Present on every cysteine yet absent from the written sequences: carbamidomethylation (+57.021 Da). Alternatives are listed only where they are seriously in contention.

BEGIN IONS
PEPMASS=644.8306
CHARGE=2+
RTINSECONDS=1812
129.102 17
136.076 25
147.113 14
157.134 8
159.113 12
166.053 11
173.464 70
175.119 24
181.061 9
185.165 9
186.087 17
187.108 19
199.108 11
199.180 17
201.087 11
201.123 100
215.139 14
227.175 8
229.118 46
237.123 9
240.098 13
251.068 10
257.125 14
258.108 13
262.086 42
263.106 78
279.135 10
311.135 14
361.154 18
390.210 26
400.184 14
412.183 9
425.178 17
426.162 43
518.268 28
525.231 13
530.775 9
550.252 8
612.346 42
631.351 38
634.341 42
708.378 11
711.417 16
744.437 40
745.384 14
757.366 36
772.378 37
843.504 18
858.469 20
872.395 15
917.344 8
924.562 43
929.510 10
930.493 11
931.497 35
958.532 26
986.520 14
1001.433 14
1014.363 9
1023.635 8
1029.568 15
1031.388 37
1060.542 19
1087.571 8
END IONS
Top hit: DIEGYVPRPDK
ID confidence: 99%
Monoisotopic mass: 1287.6459 Da
Precursor mass error: +0.6 ppm
Matched intensity: 23%
Bond coverage: 5 of 10
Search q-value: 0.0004
Precursor neutral mass: 1287.647 Da
Peaks accounted for: 147.11 is y1; 612.35 is y5; 711.42 is y6; 931.50 is y8; 1060.54 is y9; 530.78 is y9++; 229.12 is b2; 129.10 is y1-H2O; 201.12 is a2; 136.08 is imm. Y
Probable second peptide in the scan: QGAADVLLQSQR, charge 2, m/z 643.35; its peaks: 175.12 is y1; 186.09 is b2; 257.13 is b3; 390.21 is y3; 518.27 is y4; 631.35 is y5; 744.44 is y6; 843.50 is y7; 958.53 is y8; 1029.57 is y9

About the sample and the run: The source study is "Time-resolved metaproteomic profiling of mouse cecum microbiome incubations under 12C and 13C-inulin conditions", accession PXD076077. Digest: trypsin. The instrument was Orbitrap Fusion, and the fragmentation method was HCD.